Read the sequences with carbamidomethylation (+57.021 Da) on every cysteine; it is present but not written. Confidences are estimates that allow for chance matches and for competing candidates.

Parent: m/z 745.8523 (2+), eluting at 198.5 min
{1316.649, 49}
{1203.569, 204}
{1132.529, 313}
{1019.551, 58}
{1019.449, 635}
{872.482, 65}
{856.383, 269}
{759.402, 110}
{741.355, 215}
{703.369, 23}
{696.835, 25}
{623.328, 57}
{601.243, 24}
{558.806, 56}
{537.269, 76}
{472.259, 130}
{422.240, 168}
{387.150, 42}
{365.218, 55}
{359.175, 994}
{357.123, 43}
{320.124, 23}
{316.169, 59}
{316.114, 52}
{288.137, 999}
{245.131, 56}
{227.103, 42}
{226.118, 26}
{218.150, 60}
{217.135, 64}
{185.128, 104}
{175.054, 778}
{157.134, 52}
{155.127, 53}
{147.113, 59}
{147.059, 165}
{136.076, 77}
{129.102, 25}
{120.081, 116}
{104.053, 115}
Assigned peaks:
y1 147.113
y2 218.150
y3 365.218
y4 422.240
y5 537.269
y7 741.355
y8 856.383
y9 1019.449
y10 1132.529
y11 1203.569
y12 1316.649
b1 175.054
b2 288.137
b3 359.175
b4 472.259
y1-H2O 129.102
a1 147.059
int LA-CO 157.134
int LA 185.128
int DGF 320.124
imm M 104.053
imm F 120.081
imm Y 136.076
Potential peptides: {"(carb)-MLAIYDGFDGFAK": "high"}
PTMs: carbamylation on the N-terminus | Elemental formula: C69H99N15O20S | Calculated monoisotopic mass: 1489.6912 Da | Precursor mass error: -0.7 ppm | Intensity explained: 87% | Bond coverage: 11 of 12 | Protein: ATP-dependent 6-phosphofructokinase, platelet type (PFKP, Q01813) | Residues: 443-455 | Taxon: Homo sapiens

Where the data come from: The biological material was derived from Homo sapiens. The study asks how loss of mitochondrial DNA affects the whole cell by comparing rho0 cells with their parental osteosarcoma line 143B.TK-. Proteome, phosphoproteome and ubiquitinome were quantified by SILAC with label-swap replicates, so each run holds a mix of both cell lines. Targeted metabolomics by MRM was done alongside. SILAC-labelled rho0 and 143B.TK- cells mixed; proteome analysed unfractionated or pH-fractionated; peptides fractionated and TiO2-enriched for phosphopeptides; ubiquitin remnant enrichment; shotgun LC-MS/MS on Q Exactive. Conditions of this sample: material: cells; strain: 143B.TK- and its rho0 derivative (mixed); method: SILAC labelling, Q Exactive; silac mix: rho0 cells versus parental 143B.TK- cells. Proteolytic enzyme: trypsin. The data were collected using HCD fragmentation.